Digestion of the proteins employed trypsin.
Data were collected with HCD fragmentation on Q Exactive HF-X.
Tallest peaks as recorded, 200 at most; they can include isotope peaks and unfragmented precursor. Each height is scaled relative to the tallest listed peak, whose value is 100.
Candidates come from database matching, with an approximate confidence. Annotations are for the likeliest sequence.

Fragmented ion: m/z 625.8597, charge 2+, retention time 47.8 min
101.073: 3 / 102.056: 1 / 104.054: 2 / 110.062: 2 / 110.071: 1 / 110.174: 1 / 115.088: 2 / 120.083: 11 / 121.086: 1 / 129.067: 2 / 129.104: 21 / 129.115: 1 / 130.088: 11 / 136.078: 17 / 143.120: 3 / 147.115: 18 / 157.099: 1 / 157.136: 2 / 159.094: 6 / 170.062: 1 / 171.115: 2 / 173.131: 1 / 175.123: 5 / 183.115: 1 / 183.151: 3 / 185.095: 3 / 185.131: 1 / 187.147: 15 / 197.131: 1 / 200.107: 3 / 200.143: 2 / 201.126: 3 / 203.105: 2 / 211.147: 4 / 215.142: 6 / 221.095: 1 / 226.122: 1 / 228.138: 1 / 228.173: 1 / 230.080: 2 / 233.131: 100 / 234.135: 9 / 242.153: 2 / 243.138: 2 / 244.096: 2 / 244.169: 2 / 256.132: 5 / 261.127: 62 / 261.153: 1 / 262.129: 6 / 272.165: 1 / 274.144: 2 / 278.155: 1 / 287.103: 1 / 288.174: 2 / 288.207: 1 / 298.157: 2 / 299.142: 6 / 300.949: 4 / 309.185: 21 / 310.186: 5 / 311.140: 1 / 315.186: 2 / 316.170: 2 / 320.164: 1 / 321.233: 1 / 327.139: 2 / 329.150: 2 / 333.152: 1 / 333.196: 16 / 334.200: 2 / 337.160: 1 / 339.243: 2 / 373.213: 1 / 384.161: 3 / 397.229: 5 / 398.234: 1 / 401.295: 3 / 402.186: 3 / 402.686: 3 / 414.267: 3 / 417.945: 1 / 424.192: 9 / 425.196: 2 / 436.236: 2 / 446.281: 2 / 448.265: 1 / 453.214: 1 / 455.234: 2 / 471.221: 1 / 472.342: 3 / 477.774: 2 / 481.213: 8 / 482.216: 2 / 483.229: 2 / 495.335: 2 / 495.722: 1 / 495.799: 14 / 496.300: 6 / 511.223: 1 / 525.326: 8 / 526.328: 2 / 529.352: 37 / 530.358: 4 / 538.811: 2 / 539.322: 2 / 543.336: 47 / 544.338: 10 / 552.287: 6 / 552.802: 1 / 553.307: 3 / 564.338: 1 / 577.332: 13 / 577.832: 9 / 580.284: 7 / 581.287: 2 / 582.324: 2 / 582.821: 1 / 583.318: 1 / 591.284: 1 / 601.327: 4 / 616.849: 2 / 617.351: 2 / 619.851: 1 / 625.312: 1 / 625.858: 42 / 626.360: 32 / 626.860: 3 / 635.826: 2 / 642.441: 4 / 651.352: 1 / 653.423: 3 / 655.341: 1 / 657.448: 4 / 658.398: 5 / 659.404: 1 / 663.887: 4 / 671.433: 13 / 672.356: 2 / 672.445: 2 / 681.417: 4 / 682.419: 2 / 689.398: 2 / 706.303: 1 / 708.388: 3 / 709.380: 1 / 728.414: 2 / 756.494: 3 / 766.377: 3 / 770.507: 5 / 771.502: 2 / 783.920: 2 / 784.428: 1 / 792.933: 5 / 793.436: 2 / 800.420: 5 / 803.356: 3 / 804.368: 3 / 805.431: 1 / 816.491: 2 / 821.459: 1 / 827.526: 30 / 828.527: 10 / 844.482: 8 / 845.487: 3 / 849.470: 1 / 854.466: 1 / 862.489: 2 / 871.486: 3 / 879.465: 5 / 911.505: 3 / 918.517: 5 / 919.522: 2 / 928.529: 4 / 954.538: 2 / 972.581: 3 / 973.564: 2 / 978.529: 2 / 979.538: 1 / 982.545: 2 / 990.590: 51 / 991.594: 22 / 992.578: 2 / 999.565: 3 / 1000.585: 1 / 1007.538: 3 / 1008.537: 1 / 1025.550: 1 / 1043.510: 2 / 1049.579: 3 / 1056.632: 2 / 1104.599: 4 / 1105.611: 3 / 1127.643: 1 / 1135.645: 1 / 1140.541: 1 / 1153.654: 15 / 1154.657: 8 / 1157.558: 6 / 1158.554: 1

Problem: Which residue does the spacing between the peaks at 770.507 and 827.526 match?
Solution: Measured gap 57.019 versus residue mass 57.021: a match to glycine (G).

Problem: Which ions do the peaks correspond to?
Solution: 147.115 y1, 333.196 y2, 446.281 y3, 543.336 y4, 671.433 y5, 770.507 y6, 827.526 y7, 414.267 y7^2+, 990.590 y8, 495.799 y8^2+, 1153.654 y9, 577.332 y9^2+, 261.127 b2, 424.192 b3, 481.213 b4, 580.284 b5, 708.388 b6, 805.431 b7, 918.517 b8, 1104.599 b9, 552.802 b9^2+, 129.104 y1-H2O, 130.088 y1-NH3, 315.186 y2-H2O, 316.170 y2-NH3, 525.326 y4-H2O, 973.564 y8-NH3, 233.131 a2, 552.287 a5, 616.849 precursor-H2O^2+, 625.858 precursor^2+, 157.099 int(GV), 183.151 int(PL-CO), 211.147 int(PL), 221.095 int(YG), 228.173 int(VK), 299.142 int(YY-CO), 320.164 int(YGV), 327.139 int(YY), 339.243 int(KPL), 384.161 int(YYG), 397.229 int(PLW), 448.265 int(YGVK), 483.229 int(YYGV), 136.078 Y immonium, 159.094 W immonium, 234.135 a2 M+1, 262.129 b2 M+1, 334.200 y2 M+1, 398.234 int(PLW) M+1, 425.196 b3 M+1, 482.216 b4 M+1, 496.300 y8^2+ M+1, 526.328 y4-H2O M+1, 544.338 y4 M+1, 577.832 y9^2+ M+1, 581.287 b5 M+1, 617.351 precursor-H2O^2+ M+1, 626.360 precursor^2+ M+1, 626.860 precursor^2+ M+2, 828.527 y7 M+1, 919.522 b8 M+1, 991.594 y8 M+1, 1105.611 b9 M+1, 1154.657 y9 M+1

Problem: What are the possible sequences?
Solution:
1. PYYGVKPLWK 99%